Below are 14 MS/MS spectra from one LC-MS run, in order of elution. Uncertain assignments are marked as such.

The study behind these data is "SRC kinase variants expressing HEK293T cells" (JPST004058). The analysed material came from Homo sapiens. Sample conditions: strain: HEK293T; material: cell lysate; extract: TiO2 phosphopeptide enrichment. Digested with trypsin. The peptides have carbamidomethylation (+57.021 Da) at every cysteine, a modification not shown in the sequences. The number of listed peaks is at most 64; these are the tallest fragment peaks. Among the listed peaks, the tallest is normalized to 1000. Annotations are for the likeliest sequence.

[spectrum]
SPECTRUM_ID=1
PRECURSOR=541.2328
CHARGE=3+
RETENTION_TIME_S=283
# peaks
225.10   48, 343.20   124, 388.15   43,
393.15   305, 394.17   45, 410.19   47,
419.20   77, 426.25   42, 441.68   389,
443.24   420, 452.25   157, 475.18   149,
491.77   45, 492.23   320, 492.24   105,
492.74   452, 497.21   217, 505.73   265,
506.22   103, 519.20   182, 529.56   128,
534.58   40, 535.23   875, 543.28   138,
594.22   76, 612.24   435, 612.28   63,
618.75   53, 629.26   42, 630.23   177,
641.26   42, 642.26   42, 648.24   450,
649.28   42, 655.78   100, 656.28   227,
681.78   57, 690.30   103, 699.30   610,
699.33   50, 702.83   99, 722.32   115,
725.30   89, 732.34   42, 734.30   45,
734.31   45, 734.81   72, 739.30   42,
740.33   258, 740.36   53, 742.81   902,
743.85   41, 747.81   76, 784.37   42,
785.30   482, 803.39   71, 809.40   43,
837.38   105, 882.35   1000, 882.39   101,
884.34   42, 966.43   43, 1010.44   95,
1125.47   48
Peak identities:
mz,ion
519.20,y3+
648.24,y4+
785.30,y5+
393.15,y5++
882.35,y6+
441.68,y6++
1010.44,y7+
505.73,y7++
1125.47,y8+
655.78,y10++
699.30,y11++
742.81,y12++
497.21,b5+
612.24,b6+
740.33,b7+
419.20,b8++
630.23,y4-H2O+
618.75,y9-NH3++
690.30,y11-H2O++
734.30,y12-NH3++
594.22,b6-H2O+
722.32,b7-H2O+
410.19,b8-H2O++
535.23,prec-H2O+++
388.15,internal-SGQD
734.81,y12-NH3++ isotope
Putative peptide: HSSGQDKPHETY[Phospho]R
ID confidence: 99%
Modified residues: phosphorylation on Y12
Monoisotopic mass: 1620.6682 Da
Mass error: +5.2 ppm
Share of listed intensity explained: 66%

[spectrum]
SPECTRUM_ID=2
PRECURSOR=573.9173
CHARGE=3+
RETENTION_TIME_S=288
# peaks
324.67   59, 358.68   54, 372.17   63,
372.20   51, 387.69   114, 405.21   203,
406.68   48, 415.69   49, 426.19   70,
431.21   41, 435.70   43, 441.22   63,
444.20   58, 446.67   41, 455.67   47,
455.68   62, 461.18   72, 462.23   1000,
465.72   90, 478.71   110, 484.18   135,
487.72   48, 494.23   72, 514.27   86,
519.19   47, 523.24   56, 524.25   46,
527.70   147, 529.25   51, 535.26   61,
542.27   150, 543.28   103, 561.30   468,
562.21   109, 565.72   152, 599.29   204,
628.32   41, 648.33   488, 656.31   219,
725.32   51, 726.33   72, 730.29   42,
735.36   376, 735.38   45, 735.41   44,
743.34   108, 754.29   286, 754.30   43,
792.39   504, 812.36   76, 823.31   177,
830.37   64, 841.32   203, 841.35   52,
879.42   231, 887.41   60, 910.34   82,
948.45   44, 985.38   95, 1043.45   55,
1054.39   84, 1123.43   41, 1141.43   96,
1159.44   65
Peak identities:
mz,ion
405.21,y5+
462.23,y6+
561.30,y7+
648.33,y8+
324.67,y8++
735.36,y9+
792.39,y10+
879.42,y11+
372.20,b3+
754.29,b7+
841.32,b8+
985.38,b10+
1159.44,b12+
387.69,y10-H2O++
431.21,y11-H2O++
948.45,y12-H2O+
441.22,b4-H3PO4+
542.27,b5-H3PO4+
599.29,b6-H3PO4+
656.31,b7-H3PO4+
743.34,b8-H3PO4+
823.31,b8-H2O+
372.17,b8-H3PO4++
830.37,b9-H3PO4+
910.34,b9-H2O+
415.69,b9-H3PO4++
455.68,b9-H2O++
887.41,b10-H3PO4+
444.20,b10-H3PO4++
484.18,b10-H2O++
1054.39,b11-H2O+
487.72,b11-H3PO4++
527.70,b11-H2O++
1141.43,b12-H2O+
Putative peptide: RTNS[Phospho]TGGSSGSSVGGGSGK
ID confidence: 75%
Alternatives: RTNST[Phospho]GGSSGSSVGGGSGK (15%)
Same sequence; the site is what is uncertain.

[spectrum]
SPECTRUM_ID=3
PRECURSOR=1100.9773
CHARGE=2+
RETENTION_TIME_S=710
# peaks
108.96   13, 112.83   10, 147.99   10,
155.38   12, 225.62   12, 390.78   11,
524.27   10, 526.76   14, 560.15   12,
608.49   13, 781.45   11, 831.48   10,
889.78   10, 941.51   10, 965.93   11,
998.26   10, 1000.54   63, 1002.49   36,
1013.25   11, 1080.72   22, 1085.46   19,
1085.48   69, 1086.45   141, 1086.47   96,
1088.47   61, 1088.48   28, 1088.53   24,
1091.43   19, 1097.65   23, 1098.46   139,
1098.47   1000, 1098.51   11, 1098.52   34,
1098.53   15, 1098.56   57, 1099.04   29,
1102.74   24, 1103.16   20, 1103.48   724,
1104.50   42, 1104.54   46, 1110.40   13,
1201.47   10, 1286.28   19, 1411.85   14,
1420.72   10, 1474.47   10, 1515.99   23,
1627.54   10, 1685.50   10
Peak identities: -
Putative peptide: no reliable match

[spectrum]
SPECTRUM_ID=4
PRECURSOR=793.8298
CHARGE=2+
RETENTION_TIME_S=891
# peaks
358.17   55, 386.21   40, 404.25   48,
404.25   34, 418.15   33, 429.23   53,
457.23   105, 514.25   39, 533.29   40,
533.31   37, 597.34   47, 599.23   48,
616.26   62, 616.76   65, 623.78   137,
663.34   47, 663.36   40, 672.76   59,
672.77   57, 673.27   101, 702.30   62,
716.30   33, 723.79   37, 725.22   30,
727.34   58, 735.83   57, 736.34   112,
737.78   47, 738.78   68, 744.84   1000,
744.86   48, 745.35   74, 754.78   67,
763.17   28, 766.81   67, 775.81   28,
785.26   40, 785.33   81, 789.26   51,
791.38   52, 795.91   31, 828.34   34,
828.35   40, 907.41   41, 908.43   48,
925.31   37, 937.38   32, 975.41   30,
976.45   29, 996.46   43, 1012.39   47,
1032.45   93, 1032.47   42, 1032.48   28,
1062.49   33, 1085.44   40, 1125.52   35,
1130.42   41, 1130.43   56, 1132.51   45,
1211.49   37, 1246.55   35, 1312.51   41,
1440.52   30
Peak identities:
mz,ion
672.76,y11++
716.30,b6+
1440.52,b12+
623.78,y11-H3PO4++
744.84,prec-H3PO4++
Putative peptide: NKPCTDLES[Phospho]GEEK
ID confidence: 15%
Alternatives: NKPCT[Phospho]DLESGEEK (10%); something unlisted (75%)
Same sequence; the site is what is uncertain.

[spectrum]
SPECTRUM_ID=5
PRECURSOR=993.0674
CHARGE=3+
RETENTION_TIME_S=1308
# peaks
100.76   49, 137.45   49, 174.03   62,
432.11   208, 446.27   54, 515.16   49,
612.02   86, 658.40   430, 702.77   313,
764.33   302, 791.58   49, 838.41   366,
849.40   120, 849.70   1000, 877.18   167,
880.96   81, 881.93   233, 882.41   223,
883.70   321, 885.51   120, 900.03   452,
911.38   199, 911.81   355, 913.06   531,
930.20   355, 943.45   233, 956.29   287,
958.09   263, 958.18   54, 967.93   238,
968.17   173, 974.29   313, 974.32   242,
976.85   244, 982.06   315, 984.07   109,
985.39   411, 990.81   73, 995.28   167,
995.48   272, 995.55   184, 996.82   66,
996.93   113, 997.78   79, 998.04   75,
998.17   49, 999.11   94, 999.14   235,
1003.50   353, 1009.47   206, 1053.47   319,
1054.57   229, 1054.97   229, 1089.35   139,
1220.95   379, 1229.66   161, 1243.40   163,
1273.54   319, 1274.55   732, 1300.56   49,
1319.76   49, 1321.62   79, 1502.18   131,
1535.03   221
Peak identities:
mz,ion
849.40,y7+
1321.62,y12+
1273.54,y23++
432.11,b3+
974.29,b7+
956.29,b7-H2O+
976.85,b17-H2O++
Putative peptide: Y[Phospho]STPTY[Phospho]TGGQSESHVQSASEDTVTER
ID confidence: 55%
Alternatives: something unlisted (45%)

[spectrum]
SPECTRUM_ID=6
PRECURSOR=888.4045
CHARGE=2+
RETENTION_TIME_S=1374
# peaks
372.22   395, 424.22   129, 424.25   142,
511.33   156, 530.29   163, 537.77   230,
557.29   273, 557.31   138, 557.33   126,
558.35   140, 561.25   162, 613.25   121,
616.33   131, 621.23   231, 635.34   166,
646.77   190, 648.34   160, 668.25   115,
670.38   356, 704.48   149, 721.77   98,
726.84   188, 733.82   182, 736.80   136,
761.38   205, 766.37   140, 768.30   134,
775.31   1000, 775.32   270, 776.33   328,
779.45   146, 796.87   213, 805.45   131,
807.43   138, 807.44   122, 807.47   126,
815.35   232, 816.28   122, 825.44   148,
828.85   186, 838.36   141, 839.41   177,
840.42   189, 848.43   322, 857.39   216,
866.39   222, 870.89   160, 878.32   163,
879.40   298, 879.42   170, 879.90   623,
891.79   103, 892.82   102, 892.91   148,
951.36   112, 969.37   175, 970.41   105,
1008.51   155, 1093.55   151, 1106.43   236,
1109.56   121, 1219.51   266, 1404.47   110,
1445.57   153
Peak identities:
mz,ion
424.22,y3+
768.30,y5+
969.37,y7+
1106.43,y8+
1219.51,y9+
775.32,y12++
557.29,b5+
670.38,b6+
807.43,b7+
1008.51,b9+
1109.56,b10+
733.82,b12++
815.35,b13++
951.36,y7-H2O+
1445.57,y11-NH3+
424.25,b4-H2O+
839.41,prec-H3PO4++
879.40,prec-H2O++
879.90,prec-NH3++
Putative peptide: LISQDIHSNTY[Phospho]NYK
ID confidence: 80%
Alternatives: LISQDIHSNTYNY[Phospho]K (15%)
Same sequence; the site is what is uncertain.

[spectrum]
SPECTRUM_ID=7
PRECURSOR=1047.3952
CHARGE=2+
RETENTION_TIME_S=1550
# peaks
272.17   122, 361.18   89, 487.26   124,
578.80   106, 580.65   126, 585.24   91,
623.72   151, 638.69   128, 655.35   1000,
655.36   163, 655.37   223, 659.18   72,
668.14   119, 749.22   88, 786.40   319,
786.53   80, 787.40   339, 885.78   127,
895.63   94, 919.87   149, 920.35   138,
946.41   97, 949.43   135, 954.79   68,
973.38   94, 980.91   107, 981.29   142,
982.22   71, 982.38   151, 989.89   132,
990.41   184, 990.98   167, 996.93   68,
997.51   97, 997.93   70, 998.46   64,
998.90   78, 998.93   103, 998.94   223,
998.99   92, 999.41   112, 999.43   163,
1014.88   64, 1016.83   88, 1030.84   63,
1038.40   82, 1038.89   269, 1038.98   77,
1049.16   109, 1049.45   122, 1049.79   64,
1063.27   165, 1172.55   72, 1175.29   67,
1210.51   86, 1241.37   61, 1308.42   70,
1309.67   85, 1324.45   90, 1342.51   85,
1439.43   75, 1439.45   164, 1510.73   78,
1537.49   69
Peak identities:
mz,ion
272.17,y2+
487.26,y4+
655.35,y6+
786.40,y7+
1308.42,b11+
1439.45,b12+
1063.27,b9-NH3+
1038.40,prec-H2O++
1038.89,prec-NH3++
Putative peptide: NTSS[Phospho]DNS[Phospho]DVEVMPAQSPR
ID confidence: 20%
Alternatives: NT[Phospho]SSDNS[Phospho]DVEVMPAQSPR (10%); NTS[Phospho]SDNS[Phospho]DVEVMPAQSPR (10%); NTS[Phospho]S[Phospho]DNSDVEVMPAQSPR (5%); something unlisted (55%)
Same sequence; the site is what is uncertain.

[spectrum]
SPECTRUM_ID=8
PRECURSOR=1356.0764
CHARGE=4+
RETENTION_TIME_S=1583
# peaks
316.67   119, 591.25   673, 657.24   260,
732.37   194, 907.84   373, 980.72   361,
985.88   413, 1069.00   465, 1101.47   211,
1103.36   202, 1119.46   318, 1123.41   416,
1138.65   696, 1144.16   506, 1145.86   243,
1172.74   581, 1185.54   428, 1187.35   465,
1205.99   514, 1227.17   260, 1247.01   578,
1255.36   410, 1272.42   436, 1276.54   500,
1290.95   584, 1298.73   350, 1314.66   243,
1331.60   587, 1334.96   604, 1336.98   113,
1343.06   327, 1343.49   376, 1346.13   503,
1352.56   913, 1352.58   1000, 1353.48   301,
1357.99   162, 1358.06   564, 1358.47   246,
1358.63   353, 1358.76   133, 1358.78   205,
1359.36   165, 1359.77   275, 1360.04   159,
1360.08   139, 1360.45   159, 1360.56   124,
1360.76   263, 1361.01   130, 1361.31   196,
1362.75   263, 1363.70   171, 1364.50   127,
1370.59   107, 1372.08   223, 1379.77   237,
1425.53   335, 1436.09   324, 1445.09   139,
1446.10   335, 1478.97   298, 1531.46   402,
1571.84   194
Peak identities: -
Putative peptide: not identified

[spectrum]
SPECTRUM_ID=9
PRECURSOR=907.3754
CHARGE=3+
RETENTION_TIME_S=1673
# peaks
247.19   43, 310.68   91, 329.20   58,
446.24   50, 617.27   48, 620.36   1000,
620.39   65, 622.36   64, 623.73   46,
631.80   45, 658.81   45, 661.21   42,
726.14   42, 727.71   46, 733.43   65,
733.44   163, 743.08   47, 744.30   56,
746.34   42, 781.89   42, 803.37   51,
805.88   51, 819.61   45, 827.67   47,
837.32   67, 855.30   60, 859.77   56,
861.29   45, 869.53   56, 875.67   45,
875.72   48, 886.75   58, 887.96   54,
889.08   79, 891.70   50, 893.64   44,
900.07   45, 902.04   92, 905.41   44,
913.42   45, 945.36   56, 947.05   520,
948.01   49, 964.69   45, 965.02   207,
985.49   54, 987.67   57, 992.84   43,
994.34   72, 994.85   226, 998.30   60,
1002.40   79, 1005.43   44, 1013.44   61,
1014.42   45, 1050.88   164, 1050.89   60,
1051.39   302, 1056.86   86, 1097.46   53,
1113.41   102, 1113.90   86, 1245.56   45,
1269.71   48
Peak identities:
mz,ion
329.20,y3+
620.36,y6+
310.68,y6++
733.43,y7+
746.34,y14++
803.37,y15++
994.34,b18++
1050.88,b19++
446.24,internal-PPPPG
1051.39,b19++ isotope
Putative peptide: HAASY[Phospho]SSDSENQGSY[Phospho]SGVIPPPPGR
ID confidence: 35%
Alternatives: something unlisted (65%)

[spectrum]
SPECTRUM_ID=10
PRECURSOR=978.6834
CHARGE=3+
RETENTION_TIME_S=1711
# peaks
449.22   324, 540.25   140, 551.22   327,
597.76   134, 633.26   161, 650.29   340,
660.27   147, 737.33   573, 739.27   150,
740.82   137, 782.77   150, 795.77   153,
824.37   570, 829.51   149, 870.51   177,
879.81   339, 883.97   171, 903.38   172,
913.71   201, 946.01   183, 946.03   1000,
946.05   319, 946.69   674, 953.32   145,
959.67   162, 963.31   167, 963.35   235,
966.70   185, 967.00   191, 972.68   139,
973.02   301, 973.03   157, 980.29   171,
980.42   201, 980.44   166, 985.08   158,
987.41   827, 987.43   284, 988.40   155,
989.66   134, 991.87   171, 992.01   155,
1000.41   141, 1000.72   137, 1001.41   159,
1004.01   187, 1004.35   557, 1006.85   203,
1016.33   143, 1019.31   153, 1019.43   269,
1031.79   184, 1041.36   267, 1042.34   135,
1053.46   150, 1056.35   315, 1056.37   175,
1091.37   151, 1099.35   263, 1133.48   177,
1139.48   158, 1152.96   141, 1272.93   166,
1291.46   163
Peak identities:
mz,ion
551.22,y4+
650.29,y5+
737.33,y6+
824.37,y7+
1291.46,y11+
739.27,y13++
1019.31,y17++
449.22,b3+
1099.35,b18++
633.26,y5-NH3+
1006.85,b17-H3PO4++
946.03,prec-H3PO4+++
972.68,prec-H2O+++
973.02,prec-NH3+++
Putative peptide: RYEPYGMY[Phospho]SDDDANS[Phospho]DASSVCSER
ID confidence: 45%
Alternatives: RYEPY[Phospho]GMYSDDDANS[Phospho]DASSVCSER (10%); RYEPYGMYS[Phospho]DDDANS[Phospho]DASSVCSER (10%); RYEPYGMY[Phospho]S[Phospho]DDDANSDASSVCSER (10%); something unlisted (25%)
Same sequence; the site is what is uncertain.

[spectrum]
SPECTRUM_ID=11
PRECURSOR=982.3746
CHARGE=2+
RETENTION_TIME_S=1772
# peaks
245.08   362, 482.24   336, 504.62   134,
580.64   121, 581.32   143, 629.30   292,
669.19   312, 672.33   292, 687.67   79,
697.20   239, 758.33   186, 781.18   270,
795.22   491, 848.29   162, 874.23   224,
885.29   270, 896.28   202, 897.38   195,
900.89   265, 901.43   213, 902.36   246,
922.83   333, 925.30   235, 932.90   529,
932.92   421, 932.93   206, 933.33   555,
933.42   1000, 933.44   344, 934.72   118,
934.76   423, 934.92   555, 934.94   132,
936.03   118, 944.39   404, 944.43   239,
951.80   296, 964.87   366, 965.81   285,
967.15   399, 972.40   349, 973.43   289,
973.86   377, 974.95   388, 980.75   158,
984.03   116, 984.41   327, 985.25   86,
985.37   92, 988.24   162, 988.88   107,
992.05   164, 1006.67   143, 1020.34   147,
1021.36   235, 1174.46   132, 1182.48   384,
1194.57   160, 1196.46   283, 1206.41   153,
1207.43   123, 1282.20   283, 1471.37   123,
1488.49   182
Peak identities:
mz,ion
629.30,y5+
1174.46,y10+
1020.34,b8+
1206.41,b10+
973.86,prec-NH3++
Putative peptide: Y[Phospho]GDFRADDADEFGYSR
ID confidence: 90%
Modified residues: phosphorylation on Y1
Monoisotopic mass: 1962.7422 Da
Mass error: -3.8 ppm
Share of listed intensity explained: 6%

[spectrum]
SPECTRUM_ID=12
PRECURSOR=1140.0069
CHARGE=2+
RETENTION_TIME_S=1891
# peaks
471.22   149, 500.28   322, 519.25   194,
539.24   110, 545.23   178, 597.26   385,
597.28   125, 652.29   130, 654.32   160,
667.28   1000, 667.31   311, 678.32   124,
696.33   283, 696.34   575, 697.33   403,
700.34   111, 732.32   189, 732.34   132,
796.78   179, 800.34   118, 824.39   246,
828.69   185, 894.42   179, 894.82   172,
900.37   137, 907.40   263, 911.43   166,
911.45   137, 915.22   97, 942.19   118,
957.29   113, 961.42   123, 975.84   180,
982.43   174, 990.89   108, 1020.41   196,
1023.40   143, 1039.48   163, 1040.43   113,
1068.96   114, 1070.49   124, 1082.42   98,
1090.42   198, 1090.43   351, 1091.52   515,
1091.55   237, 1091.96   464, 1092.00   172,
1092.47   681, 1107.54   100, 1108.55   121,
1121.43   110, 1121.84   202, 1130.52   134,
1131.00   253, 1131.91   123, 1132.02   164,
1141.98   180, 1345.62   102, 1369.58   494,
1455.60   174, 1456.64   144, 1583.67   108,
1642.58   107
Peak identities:
mz,ion
500.28,y4+
667.28,y5+
1455.60,y13+
1583.67,y14+
597.26,b5+
696.34,b6+
824.39,b7+
911.43,b8+
1107.54,b10+
700.34,y6-H3PO4+
1040.43,y9-NH3+
961.42,y17-NH3++
678.32,b6-H2O+
1131.00,prec-H2O++
1108.55,b10+ isotope
Putative peptide: [Gln->pyro-Glu]-QQTQQVQSPVDSATMS[Phospho]PVER
ID confidence: 90%
Modified residues: cyclisation to pyroglutamate on the N-terminus and phosphorylation on S16
Monoisotopic mass: 2277.9937 Da
Mass error: +2.4 ppm
Share of listed intensity explained: 29%

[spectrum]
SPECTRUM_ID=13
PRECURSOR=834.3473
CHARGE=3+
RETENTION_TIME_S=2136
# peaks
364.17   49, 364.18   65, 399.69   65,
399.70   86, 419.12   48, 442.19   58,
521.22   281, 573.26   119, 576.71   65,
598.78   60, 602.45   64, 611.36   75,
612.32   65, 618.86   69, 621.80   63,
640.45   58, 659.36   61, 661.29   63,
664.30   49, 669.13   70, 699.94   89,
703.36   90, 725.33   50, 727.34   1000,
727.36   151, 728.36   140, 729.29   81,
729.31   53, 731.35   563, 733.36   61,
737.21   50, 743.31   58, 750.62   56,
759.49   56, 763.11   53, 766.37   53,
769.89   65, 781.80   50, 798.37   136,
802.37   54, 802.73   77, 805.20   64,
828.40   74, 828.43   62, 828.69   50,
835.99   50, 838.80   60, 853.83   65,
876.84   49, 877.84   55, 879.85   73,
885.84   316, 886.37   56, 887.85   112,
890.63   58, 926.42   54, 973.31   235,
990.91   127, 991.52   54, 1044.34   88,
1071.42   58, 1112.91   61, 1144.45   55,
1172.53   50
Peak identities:
mz,ion
573.26,y5+
727.34,y7+
364.17,y7++
798.37,y8+
399.69,y8++
926.42,y9+
729.29,y12++
885.84,y15++
990.91,y17++
1144.45,y19++
521.22,b4+
731.35,b6+
828.40,b7+
1172.53,b10+
576.71,y10-NH3++
876.84,y15-H2O++
442.19,internal-PSEQ
Putative peptide: VNFCPLPSEQCY[Phospho]QAPGGPEDR
ID confidence: 98%
Modified residues: phosphorylation on Y12
Monoisotopic mass: 2500.0189 Da
Mass error: +0.5 ppm
Share of listed intensity explained: 49%

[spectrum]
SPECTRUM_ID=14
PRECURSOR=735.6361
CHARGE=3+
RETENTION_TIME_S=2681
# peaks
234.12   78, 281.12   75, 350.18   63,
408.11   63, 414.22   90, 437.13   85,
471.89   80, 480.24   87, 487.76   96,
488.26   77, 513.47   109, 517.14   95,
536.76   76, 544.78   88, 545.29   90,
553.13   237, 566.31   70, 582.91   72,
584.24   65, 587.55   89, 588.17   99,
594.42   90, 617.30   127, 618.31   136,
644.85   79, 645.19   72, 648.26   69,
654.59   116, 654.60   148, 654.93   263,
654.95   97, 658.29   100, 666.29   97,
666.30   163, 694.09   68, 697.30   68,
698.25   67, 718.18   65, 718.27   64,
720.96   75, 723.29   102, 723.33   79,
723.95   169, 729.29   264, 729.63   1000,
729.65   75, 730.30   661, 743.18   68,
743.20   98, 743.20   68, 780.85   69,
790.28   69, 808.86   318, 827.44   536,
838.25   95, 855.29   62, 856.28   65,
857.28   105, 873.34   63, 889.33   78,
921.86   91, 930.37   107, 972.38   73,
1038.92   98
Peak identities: -
Putative peptide: not identified